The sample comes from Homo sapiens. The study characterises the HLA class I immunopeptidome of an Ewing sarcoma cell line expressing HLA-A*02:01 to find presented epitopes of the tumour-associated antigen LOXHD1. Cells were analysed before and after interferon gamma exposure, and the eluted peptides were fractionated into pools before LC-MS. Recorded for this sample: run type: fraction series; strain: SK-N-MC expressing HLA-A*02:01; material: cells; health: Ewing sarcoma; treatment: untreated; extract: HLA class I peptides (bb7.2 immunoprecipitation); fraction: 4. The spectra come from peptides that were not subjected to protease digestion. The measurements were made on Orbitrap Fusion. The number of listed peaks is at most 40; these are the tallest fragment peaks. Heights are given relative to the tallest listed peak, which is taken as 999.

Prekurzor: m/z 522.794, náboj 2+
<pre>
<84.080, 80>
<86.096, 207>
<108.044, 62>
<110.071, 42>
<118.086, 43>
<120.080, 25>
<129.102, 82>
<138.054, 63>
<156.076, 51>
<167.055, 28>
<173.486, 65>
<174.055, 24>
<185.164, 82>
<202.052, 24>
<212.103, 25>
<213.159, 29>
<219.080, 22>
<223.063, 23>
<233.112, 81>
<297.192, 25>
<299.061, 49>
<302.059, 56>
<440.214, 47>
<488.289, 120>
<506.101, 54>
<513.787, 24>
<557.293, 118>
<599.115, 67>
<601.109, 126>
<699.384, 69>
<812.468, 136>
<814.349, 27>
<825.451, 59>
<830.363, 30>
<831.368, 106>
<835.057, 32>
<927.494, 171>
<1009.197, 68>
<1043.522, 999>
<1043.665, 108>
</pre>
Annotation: 118.086 y1+, 233.112 y2+, 557.293 y6+, 488.289 b4+, 699.384 b7+, 812.468 b8+, 927.494 b9+, 513.787 prec-H2O++, 212.103 int(PGG), 440.214 int(PGGID), 84.080 Imm-K-NH3, 86.096 Imm-L/I
Proposed peptide: KM(ox)VIPGGIDV
Reliability: 0.90
Also possible: n/a
PTMs: oxidation on M2; Formula: C46H81N11O14S; Bonds covered: 4 of 9